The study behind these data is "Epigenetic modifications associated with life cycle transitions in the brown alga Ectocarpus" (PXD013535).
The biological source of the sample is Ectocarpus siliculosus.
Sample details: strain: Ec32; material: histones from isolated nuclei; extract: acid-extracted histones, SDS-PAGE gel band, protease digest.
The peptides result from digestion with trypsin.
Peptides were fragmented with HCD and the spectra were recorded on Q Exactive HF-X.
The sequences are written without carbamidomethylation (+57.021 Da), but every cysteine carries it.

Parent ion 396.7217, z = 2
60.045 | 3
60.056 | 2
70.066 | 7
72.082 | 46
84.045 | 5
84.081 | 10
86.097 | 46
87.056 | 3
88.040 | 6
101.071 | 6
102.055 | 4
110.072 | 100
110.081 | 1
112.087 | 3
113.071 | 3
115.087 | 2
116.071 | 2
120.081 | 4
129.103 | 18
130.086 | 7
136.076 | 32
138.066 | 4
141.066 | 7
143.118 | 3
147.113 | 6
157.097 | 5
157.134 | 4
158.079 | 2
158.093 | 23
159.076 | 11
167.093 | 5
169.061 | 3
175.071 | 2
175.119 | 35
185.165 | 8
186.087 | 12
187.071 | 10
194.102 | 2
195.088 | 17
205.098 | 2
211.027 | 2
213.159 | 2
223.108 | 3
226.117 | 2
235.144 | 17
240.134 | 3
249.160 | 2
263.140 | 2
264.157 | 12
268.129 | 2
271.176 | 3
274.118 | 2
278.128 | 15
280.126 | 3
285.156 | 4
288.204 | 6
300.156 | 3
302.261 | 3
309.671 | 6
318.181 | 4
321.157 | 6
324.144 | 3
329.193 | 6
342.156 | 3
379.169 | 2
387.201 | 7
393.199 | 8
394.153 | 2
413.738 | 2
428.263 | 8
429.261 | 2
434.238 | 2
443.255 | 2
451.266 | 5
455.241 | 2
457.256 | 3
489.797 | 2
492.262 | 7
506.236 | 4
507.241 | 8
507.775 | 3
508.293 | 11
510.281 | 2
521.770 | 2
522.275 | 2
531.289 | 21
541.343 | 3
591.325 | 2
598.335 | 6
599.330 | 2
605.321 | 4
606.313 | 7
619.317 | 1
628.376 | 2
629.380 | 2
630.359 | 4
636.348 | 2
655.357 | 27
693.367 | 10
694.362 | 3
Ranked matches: {"VGQGYLR": 0.99}
Mods: none
Intensity explained: 35%
Bond coverage: 6 of 6
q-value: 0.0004
Source protein: Uncharacterized protein (Esi_0367_0016, D7FZG2)
Location: 265-271
Organism: Ectocarpus siliculosus
Order not shown by the fragments: none
What each peak is: 72.082 V immonium, 84.045 Q-NH3 immonium, 86.097 L/I immonium, 101.071 Q immonium, 112.087 R-NH3 immonium, 129.103 a2, 136.076 Y immonium, 157.097 b2, 158.093 y1-NH3, 175.119 y1, 268.129 b3-NH3, 271.176 y2-NH3, 285.156 b3, 288.204 y2, 434.238 y3-NH3, 451.266 y3, 508.293 y4, 619.317 y5-NH3, 636.348 y5, 693.367 y6